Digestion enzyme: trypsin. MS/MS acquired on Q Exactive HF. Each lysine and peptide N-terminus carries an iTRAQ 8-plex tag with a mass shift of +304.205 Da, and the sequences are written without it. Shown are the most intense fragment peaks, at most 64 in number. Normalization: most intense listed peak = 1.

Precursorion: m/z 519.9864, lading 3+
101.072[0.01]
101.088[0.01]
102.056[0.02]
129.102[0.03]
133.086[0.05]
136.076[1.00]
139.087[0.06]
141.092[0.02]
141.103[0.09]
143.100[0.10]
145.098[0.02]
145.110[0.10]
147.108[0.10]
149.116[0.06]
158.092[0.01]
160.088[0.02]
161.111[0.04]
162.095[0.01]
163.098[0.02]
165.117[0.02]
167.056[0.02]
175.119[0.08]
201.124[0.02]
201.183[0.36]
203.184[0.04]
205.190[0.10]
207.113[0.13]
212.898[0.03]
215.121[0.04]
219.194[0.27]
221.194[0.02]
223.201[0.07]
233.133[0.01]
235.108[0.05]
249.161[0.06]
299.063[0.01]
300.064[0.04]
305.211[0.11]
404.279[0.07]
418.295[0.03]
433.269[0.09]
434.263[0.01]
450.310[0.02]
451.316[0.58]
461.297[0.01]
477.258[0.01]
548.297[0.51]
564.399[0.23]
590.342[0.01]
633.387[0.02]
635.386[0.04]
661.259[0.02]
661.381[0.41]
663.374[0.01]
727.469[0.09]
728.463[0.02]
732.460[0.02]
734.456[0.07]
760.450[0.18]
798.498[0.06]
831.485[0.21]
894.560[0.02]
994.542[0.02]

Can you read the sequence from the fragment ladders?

The uncharged mass of the precursor at m/z 519.9864 (3+) is 1556.937 Da.

y ions in order from the C-terminus, measured from water plus a proton (19.018):
y1 451.316: +432.298 = K(+304.21)
y2 564.399: +113.083 = L/I
y3 727.469: +163.070 = Y
y4 798.498: +71.029 = A
Subtract the last y ion from the whole peptide (MH+): 759.45 = an unresolved gap

b series, read from the N-terminus, beginning at a proton (1.007):
b1 433.269: +432.262 = Q with the terminal +304.21
b2 548.297: +115.028 = D
b3 661.381: +113.084 = L/I
b4 760.450: +99.069 = V
b5 831.485: +71.035 = A
b6 994.542: +163.057 = Y
From the last b ion to the whole peptide (MH+, less water): 545.39 = a gap consistent with K(+304.21) + L/I

The peptide comes out as QDLVAYLK, calculated mass 1556.939 Da. These steps cannot tell L from I.

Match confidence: very high
Explained peaks: 136.076 (Imm-Y); 451.316 (y1); 548.297 (b2); 661.381 (b3); 564.399 (y2); 831.485 (b5); 760.450 (b4); 207.113 (int AY-CO); 305.211 (whole tag); 433.269 (b1); 727.469 (y3); 798.498 (y4); 235.108 (int AY); 633.387 (a3); 994.542 (b6); 101.072 (Imm-Q)